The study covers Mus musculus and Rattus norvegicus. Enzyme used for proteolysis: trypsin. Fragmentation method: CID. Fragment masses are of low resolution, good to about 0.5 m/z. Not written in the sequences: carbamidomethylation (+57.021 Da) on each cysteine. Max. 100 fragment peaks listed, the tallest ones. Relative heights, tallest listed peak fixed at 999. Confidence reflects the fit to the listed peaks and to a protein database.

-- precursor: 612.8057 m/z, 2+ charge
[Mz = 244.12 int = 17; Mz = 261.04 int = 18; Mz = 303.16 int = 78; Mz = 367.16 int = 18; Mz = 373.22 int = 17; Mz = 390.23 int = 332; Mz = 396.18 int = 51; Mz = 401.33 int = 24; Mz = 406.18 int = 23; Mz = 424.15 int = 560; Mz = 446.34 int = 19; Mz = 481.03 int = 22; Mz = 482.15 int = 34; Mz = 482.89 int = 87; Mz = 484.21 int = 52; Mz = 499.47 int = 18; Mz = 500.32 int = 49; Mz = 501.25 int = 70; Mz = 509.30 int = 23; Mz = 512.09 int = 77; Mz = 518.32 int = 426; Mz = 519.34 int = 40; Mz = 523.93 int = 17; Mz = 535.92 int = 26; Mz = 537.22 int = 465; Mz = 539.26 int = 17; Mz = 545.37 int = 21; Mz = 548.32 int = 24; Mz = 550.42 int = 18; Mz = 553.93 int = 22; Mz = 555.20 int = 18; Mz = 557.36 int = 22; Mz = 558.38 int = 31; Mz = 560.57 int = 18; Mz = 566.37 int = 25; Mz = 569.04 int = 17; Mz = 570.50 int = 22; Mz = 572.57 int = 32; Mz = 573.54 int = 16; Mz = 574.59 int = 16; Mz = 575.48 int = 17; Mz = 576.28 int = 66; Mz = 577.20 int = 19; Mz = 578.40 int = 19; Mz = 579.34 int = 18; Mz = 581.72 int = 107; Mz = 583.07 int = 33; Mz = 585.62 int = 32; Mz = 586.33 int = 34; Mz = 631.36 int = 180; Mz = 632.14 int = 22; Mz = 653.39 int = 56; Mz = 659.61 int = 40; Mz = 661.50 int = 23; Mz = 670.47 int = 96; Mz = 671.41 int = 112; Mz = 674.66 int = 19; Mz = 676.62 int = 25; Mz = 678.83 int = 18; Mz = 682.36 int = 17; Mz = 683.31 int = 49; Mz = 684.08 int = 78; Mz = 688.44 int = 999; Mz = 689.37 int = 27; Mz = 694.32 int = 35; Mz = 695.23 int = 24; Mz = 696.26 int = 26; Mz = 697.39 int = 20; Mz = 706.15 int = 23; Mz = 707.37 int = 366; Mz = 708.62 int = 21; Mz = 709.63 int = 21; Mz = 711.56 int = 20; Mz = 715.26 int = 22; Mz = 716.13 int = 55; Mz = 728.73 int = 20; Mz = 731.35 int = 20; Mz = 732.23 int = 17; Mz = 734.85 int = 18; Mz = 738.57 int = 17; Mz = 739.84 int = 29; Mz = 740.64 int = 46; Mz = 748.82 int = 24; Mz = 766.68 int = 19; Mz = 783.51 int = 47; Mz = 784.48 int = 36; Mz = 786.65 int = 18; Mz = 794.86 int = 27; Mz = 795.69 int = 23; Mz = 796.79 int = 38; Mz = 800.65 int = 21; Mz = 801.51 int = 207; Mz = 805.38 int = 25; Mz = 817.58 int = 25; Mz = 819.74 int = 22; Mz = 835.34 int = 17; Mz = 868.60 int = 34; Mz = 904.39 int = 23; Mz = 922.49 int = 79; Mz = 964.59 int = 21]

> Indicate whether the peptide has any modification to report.
Yes, namely formylation on the N-terminus.

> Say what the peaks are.
303.16: y2 +QR, 390.23: y3 +S, 518.32: y4 +Q, 631.36: y5 +I, 688.44: y6 +G, 801.51: y7 +L, 964.59: y8 +Y, 482.89: y8^2+, 424.15: b3 +(fo)-TMY, 537.22: b4 +L, 707.37: b6 +GI, 922.49: b8 +QS, 500.32: y4-18, 501.25: y4-17, 670.47: y6-18, 671.41: y6-17, 783.51: y7-18, 406.18: b3-18, 576.28: b5-18, 904.39: b8-18, 396.18: a3, 509.30: a4, 577.20: b5-18 isotope

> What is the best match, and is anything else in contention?
* (fo)-TMYLGIQSQR (85%)